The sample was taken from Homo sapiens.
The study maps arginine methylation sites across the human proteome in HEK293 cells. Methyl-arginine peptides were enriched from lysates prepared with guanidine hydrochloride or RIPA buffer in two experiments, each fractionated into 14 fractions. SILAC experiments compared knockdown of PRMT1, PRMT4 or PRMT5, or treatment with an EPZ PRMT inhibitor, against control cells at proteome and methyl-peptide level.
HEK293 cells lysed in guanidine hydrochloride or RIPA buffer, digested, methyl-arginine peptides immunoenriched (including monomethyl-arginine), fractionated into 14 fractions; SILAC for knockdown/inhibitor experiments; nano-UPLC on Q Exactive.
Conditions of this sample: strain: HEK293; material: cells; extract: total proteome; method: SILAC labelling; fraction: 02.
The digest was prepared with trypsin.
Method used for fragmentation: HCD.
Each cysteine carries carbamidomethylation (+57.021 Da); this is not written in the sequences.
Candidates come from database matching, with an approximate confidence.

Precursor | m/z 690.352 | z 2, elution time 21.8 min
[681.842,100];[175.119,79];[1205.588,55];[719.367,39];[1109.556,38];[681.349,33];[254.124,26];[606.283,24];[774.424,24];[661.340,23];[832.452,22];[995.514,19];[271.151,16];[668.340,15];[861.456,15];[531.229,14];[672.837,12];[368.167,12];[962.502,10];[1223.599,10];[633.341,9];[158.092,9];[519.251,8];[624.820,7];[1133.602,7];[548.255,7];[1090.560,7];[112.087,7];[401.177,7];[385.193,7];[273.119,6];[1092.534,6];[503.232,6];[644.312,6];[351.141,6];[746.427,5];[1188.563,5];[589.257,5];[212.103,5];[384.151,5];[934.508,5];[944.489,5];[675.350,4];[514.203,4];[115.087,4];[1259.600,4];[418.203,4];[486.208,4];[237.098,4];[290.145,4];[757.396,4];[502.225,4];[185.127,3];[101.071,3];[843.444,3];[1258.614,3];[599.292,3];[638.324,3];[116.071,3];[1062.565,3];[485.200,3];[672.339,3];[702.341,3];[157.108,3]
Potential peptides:
  NRNYILSTQDR 0.99
PTMs: none
Monoisotopic mass: 1378.6953 Da
Share of listed intensity explained: 86%
Backbone bonds with an ion: 9 of 10
Protein match: Geranylgeranyl transferase type-1 subunit beta (PGGT1B, P53609)
Protein's organism: Homo sapiens
Neutral mass: 1378.689 Da
Order taken from the database: N1-R2
Peak assignments: imm. Q at 101.071 | imm. R-NH3 at 112.087 | y1-H2O at 157.108 | y1-NH3 at 158.092 | y1 at 175.119 | b2-NH3 at 254.124 | b2 at 271.151 | y2-NH3 at 273.119 | y2 at 290.145 | b3-NH3 at 368.167 | b3 at 385.193 | y3-NH3 at 401.177 | y3 at 418.203 | y4-NH3 at 502.225 | y4 at 519.251 | b4-NH3 at 531.229 | b4 at 548.255 | y5-NH3 at 589.257 | y5 at 606.283 | y10-NH3²⁺ at 624.820 | a5 at 633.341 | b5-NH3 at 644.312 | b5 at 661.340 | parent-H2O²⁺ at 681.349 | parent-NH3²⁺ at 681.842 | y6-NH3 at 702.341 | y6 at 719.367 | a6 at 746.427 | b6-NH3 at 757.396 | b6 at 774.424 | y7 at 832.452 | b7-H2O at 843.444 | b7 at 861.456 | a8 at 934.508 | b8-H2O at 944.489 | b8 at 962.502 | y8 at 995.514 | a9 at 1062.565 | b9 at 1090.560 | y9-NH3 at 1092.534 | y9 at 1109.556 | b10-NH3 at 1188.563 | b10 at 1205.588